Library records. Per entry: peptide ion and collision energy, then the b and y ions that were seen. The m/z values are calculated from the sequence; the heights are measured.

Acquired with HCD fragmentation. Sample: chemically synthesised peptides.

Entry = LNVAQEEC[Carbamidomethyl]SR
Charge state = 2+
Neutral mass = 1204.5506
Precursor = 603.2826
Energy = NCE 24
peak, Ion m/z, I(rel), Ion
1, 175.119, 28, y1
2, 228.134, 100, b2
3, 262.151, 10, y2
4, 327.203, 51, b3
5, 398.240, 15, b4
6, 422.182, 13, y3
7, 489.719, 16, y8(2+)
8, 546.741, 16, y9(2+)
9, 551.224, 13, y4
10, 680.267, 35, y5
11, 808.325, 45, y6
12, 879.362, 73, y7
13, 978.431, 40, y8

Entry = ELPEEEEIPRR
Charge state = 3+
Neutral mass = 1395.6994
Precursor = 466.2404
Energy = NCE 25
peak, Ion m/z, I(rel), Ion
1, 175.119, 2, y1
2, 214.640, 1, y3(2+)
3, 243.134, 8, b2
4, 271.182, 4, y4(2+)
5, 331.220, 1, y2
6, 335.703, 2, y5(2+)
7, 340.187, 1, b3
8, 400.225, 5, y6(2+)
9, 428.273, 1, y3
10, 464.746, 13, y7(2+)
11, 529.267, 15, y8(2+)
12, 541.357, 1, y4
13, 577.794, 100, y9(2+)
14, 634.336, 1, y10(2+)
15, 727.314, 1, b6
16, 799.442, 1, y6
17, 928.485, 1, y7
18, 1057.527, 1, y8

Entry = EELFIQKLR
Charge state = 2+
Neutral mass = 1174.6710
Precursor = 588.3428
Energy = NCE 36
peak, Ion m/z, I(rel), Ion
1, 175.119, 25, y1
2, 259.092, 72, b2
3, 272.682, 1, y4(2+)
4, 288.203, 14, y2
5, 329.224, 9, y5(2+)
6, 372.177, 21, b3
7, 402.758, 18, y6(2+)
8, 416.298, 29, y3
9, 459.300, 12, y7(2+)
10, 519.245, 3, b4
11, 523.821, 3, y8(2+)
12, 544.357, 87, y4
13, 632.329, 1, b5
14, 657.441, 100, y5
15, 804.509, 96, y6
16, 917.593, 43, y7
17, 1001.567, 1, b8
18, 1046.636, 3, y8

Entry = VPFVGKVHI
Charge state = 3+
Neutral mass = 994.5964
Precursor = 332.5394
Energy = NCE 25
peak, Ion m/z, I(rel), Ion
1, 132.102, 6, y1
2, 197.128, 2, b2
3, 269.161, 41, y2
4, 326.711, 6, y6(2+)
5, 344.197, 11, b3
6, 368.229, 13, y3
7, 400.245, 23, y7(2+)
8, 448.771, 100, y8(2+)
9, 496.324, 4, y4
10, 553.346, 48, y5
11, 628.382, 3, b6
12, 652.414, 72, y6
13, 799.482, 41, y7